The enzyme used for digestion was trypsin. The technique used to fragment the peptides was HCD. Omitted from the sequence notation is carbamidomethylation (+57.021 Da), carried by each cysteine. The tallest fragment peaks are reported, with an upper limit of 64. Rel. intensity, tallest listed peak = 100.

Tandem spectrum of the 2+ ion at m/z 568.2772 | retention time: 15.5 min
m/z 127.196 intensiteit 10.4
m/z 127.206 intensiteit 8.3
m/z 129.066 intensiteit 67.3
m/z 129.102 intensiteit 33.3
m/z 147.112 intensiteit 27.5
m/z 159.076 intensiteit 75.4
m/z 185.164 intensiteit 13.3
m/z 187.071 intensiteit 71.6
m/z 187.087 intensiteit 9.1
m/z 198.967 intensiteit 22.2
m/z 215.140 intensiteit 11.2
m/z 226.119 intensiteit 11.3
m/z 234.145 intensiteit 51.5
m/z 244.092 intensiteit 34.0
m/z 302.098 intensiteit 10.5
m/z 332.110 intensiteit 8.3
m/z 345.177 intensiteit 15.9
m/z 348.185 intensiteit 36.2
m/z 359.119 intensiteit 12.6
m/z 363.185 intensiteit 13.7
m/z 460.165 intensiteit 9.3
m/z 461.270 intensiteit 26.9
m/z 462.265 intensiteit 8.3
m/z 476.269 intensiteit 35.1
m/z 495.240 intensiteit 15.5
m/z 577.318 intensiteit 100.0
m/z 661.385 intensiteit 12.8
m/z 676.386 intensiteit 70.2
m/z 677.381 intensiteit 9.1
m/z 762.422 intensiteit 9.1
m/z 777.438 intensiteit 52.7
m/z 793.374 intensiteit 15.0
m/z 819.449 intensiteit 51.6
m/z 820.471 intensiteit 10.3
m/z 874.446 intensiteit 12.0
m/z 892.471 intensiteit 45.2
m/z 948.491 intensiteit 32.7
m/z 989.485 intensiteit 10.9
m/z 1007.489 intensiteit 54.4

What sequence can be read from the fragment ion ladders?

The neutral mass calculated from the precursor m/z 568.2772 and charge 2+ is 1134.540 Da.

For the y series, read from the C-terminus and start from water plus a proton (19.018):
y1 147.112: +128.094 = K
y2 234.145: +87.033 = S
y3 363.185: +129.040 = E
y4 476.269: +113.084 = L/I
y5 577.318: +101.049 = T
y6 676.386: +99.068 = V
y7 777.438: +101.052 = T
y9 1007.489: +230.051 = perhaps D + D
Between the last y ion and the whole peptide (MH+): 128.06 = a mass that would fit Q, or A + G

b series (read from the N-terminus; start 1.007, a proton):
b? 129.066: +128.059 = a mass that would fit Q, or A + G
b? 244.092: +115.026 = D
b? 359.119: +115.027 = D
b? 460.165: +101.046 = T

Result: [128.059]DDTVTLESK, incomplete where a mass is shown. Any L could be I.

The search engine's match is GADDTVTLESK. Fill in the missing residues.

GA accounts for the 128.059 gap (calc. 128.059).
Peptide mass: 1134.540 Da (calculated).

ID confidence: 0.99
Identified fragments: b2+ at 129.066; y1-H2O+ at 129.102; y1+ at 147.112; internal AD-CO at 159.076; internal AD at 187.071; internal TL at 215.140; y2+ at 234.145; b3+ at 244.092; internal ADD at 302.098; internal DDT at 332.110; y3-H2O+ at 345.177; b4+ at 359.119; y3+ at 363.185; b5+ at 460.165; y4+ at 476.269; y9-H2O++ at 495.240; y5+ at 577.318; y6+ at 676.386; y7+ at 777.438; y8-H2O+ at 874.446; y9-H2O+ at 989.485; y9+ at 1007.489